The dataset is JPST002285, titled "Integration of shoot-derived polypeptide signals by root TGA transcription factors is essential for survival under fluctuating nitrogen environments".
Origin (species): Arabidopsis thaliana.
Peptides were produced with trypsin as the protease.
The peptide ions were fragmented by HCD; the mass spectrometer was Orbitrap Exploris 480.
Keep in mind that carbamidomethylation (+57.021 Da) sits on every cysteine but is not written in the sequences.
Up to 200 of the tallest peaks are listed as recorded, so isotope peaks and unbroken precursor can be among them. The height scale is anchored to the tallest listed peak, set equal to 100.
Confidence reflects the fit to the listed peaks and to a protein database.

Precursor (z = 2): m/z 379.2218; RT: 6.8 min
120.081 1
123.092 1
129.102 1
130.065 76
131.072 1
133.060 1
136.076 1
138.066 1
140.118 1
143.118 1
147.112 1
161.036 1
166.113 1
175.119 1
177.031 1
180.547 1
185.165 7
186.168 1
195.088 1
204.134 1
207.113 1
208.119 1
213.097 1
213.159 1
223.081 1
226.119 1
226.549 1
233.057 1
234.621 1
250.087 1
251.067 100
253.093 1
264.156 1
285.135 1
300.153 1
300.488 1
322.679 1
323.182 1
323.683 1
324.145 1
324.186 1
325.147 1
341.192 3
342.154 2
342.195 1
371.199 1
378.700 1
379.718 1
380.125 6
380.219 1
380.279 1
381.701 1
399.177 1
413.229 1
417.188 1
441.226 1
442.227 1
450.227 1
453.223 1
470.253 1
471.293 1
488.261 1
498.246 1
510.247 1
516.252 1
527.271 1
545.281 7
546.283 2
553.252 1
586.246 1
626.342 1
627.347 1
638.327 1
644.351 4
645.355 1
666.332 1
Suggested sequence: IVGFHGK 75% or LVGFHGK 15%
I/L variants: identical fragment masses.
Measured neutral mass: 756.429 Da
Fragment matches (first sequence):
F immonium: 120.081
y1-H2O: 129.102
y1: 147.112
a2: 185.165
a2 13C: 186.168
y2: 204.134
b2: 213.159
y6++: 322.679
y3-H2O: 323.182
y3: 341.192
y3 13C: 342.195
y4-H2O: 470.253
y4: 488.261
y5: 545.281
y5 13C: 546.283
y6: 644.351
y6 13C: 645.355